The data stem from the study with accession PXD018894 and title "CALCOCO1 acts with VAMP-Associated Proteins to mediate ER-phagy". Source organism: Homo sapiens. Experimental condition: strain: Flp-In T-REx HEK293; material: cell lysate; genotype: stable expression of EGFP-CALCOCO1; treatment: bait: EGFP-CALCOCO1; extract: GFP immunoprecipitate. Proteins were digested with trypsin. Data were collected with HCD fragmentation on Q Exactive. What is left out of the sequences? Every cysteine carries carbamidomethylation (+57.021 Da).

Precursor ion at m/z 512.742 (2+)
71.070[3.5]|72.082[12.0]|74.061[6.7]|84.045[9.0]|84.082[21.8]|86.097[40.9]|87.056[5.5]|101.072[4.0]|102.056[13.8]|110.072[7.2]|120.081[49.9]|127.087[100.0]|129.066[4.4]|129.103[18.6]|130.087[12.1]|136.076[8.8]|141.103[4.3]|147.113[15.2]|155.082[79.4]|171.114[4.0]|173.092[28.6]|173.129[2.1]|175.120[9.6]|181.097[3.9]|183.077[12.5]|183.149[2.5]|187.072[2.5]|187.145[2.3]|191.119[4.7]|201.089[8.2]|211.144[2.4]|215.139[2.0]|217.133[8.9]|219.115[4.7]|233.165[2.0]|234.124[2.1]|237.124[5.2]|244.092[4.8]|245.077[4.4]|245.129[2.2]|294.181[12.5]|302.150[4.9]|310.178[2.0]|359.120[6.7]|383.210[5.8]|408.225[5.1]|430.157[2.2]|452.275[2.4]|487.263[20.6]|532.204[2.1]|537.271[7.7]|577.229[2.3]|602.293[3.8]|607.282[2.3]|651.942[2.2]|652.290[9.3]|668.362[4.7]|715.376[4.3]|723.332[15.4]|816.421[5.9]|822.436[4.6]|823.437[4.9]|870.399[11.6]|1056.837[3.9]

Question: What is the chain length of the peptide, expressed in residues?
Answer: The peptide has 9 residues.

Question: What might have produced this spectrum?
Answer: GPFADENFK - near certain, 99%

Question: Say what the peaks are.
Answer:
m/z 127.087: a2
m/z 155.082: b2
m/z 120.081: immonium F
m/z 84.082: immonium K-NH3
m/z 129.103: y1-H2O
m/z 723.332: y6
m/z 147.113: y1
m/z 102.056: immonium E
m/z 294.181: y2
m/z 130.087: y1-NH3
m/z 870.399: y7
m/z 652.290: y5
m/z 84.045: immonium E-H2O
m/z 217.133: internal PF-CO
m/z 537.271: y4
m/z 359.120: internal DEN
m/z 87.056: immonium N
m/z 408.225: y3
m/z 302.150: b3
m/z 244.092: internal EN
m/z 219.115: internal FA
m/z 191.119: internal FA-CO
m/z 245.077: internal DE
m/z 187.072: internal AD
m/z 245.129: internal PF
m/z 430.157: internal ADEN